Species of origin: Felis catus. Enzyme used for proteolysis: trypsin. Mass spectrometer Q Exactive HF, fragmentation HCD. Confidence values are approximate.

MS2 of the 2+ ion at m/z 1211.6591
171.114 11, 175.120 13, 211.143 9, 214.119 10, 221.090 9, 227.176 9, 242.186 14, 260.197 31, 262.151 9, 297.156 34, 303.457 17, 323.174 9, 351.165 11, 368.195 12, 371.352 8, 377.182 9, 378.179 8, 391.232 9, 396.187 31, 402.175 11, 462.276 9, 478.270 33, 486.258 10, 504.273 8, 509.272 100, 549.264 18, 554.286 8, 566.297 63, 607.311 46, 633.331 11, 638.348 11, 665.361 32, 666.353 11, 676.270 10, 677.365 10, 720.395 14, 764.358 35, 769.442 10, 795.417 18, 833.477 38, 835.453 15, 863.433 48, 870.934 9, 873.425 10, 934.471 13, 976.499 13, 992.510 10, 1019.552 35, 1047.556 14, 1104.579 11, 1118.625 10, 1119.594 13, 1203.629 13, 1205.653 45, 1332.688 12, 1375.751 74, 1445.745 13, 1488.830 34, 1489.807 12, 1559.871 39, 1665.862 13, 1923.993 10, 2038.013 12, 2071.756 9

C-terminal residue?
Residue: lysine (K).

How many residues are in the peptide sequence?
Its length is 22 residues.

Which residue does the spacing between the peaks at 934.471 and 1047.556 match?
The gap amounts to 113.085; the matching residue is leucine or isoleucine (L/I) at residue mass 113.084.

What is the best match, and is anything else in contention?
LKGYTNWAIGLSVADLIESMLK (prob. 0.99)

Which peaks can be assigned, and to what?
- internal-IG, 171.114
- internal-GY, 221.090
- internal-LI, 227.176
- b2, 242.186
- y2, 260.197
- y3, 391.232
- internal-TNW, 402.175
- b4, 462.276
- y4, 478.270
- y5, 607.311
- b6, 677.365
- y6, 720.395
- b15^2, 795.417
- y7, 833.477
- b7, 863.433
- b8, 934.471
- y9, 1019.552
- b9, 1047.556
- b10, 1104.579
- y10, 1118.625
- y11, 1205.653
- y13, 1375.751
- y14, 1488.830
- y15, 1559.871